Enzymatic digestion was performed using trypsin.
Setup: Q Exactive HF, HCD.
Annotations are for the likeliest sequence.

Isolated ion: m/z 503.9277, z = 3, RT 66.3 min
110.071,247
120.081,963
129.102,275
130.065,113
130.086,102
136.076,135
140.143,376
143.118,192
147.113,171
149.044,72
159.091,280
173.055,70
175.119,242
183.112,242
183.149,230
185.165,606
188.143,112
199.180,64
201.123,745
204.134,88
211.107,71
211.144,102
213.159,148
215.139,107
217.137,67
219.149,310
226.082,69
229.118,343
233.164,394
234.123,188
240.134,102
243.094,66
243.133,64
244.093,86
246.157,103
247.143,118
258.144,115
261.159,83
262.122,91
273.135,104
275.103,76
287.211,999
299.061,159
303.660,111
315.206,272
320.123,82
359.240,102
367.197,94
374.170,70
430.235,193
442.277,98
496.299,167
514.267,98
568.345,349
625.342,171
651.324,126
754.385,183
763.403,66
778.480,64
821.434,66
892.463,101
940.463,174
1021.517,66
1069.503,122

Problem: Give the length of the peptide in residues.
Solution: A total of 12 residues.

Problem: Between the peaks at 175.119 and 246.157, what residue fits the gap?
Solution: For a gap of 71.038, the match is alanine (A), with residue mass 71.037.

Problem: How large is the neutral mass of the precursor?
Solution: M = (m/z − 1.00728) × 3 = 1508.761 Da.

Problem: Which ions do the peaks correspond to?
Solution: 175.119 y1 +R, 246.157 y2 +A, 359.240 y3 +L, 496.299 y4 +H, 625.342 y5 +E, 754.385 y6 +E, 940.463 y7 +W, 1069.503 y8 +E, 213.159 b2 +LV, 185.165 a2, 110.071 Imm-H, 159.091 Imm-W

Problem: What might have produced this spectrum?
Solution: LVEVEWEEHLAR, probability 99%
Likely interfering peptide: VENFEAAVHFYGK/3 at m/z 504.25, with 147.113 y1, 204.134 y2, 229.118 b2, 367.197 y3, 514.267 y4, 651.324 y5, 821.434 y7, 892.463 y8